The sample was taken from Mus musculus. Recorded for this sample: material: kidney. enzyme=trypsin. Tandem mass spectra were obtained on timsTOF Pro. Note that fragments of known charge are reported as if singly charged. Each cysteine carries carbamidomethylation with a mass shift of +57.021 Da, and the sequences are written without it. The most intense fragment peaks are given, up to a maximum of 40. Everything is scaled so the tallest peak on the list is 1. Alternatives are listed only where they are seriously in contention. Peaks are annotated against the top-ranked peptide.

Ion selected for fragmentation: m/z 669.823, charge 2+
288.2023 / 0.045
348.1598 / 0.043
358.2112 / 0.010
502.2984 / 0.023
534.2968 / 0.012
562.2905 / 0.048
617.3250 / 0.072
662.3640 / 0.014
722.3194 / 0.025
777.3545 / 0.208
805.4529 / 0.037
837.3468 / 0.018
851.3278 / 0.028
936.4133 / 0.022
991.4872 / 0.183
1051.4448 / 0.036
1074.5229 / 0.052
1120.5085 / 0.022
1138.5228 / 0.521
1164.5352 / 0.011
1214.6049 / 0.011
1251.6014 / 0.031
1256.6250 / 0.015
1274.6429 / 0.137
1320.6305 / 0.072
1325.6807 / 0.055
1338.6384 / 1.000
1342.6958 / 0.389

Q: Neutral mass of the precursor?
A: It is 1337.631 Da, since (m/z − 1.00728) × 2 gives that value.

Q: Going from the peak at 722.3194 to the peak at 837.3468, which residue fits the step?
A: Spacing 115.0274 -> aspartate (D), residue mass 115.0269.

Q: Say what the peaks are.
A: 288.20 (y2), 502.30 (y4), 617.33 (y5), 777.35 (y6), 991.49 (y7), 1138.52 (y8), 1251.60 (y9), 348.16 (b3), 562.29 (b4), 722.32 (b5), 837.35 (b6), 936.41 (b7), 1051.44 (b8), 1164.54 (b9), 1074.52 (y8-CH4SO), 1120.51 (y8-H2O), 534.30 (a4), 1338.64 (parent)

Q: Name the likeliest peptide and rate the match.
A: SIM(+15.99)K(+86.04)CDVDIR (probable)

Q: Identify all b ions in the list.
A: b3, b4, b5, b6, b7, b8 and b9.

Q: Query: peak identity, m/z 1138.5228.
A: At m/z 1138.5228 the ion is y8, which denotes the last 8 residues (MKCDVDIR), charge 1+.